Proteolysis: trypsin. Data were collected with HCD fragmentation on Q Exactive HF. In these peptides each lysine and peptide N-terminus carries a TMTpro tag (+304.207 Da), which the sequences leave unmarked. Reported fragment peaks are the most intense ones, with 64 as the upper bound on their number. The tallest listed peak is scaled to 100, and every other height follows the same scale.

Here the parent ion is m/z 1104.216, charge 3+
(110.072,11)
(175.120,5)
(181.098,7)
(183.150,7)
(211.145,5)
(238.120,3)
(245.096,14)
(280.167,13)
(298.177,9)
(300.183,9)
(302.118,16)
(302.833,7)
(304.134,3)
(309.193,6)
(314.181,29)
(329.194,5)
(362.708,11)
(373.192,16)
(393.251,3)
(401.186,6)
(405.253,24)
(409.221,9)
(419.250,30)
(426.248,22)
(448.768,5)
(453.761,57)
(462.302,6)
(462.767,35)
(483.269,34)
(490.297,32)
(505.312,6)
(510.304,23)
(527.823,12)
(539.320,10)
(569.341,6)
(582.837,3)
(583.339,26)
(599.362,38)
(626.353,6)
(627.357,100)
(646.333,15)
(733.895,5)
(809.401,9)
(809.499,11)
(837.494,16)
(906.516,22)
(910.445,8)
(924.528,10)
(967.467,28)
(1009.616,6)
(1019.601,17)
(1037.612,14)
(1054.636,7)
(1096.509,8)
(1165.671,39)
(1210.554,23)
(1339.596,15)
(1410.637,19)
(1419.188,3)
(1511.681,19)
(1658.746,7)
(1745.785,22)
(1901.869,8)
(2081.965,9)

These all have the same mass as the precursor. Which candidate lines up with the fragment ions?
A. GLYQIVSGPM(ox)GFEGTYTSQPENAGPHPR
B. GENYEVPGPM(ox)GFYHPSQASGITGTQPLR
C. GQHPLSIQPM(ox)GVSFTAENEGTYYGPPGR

The answer is GQHPLSIQPM(ox)GVSFTAENEGTYYGPPGR, option C.

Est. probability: 99%
Assigned peaks: 110.072 (imm. H); 175.120 (y1); 183.150 (internal PL-CO); 211.145 (internal PL); 245.096 (internal PM(ox)); 280.167 (internal PLS-H2O); 298.177 (internal PLS); 302.118 (internal PM(ox)G); 304.134 (internal M(ox)GV); 314.181 (b3^2); 329.194 (y3); 362.708 (b4^2); 401.186 (internal PM(ox)GV); 409.221 (y4-NH3); 419.250 (b5^2); 426.248 (y4); 453.761 (b6-H2O^2); 462.302 (a2); 462.767 (b6^2); 483.269 (y5); 490.297 (b2); 510.304 (b7-H2O^2); 539.320 (internal PLSIQ); 583.339 (b8^2); 599.362 (a3); 627.357 (b3); 646.333 (y6); 733.895 (b11^2); 809.401 (y7); 809.499 (a5); 837.494 (b5); 906.516 (b6-H2O); 910.445 (y8); 924.528 (b6); 967.467 (y9); 1009.616 (a7); 1019.601 (b7-H2O); 1037.612 (b7); 1096.509 (y10); 1165.671 (b8); 1210.554 (y11); 1339.596 (y12); 1410.637 (y13); 1511.681 (y14); 1658.746 (y15); 1745.785 (y16); 1901.869 (y18); 2081.965 (y20-CH4SO)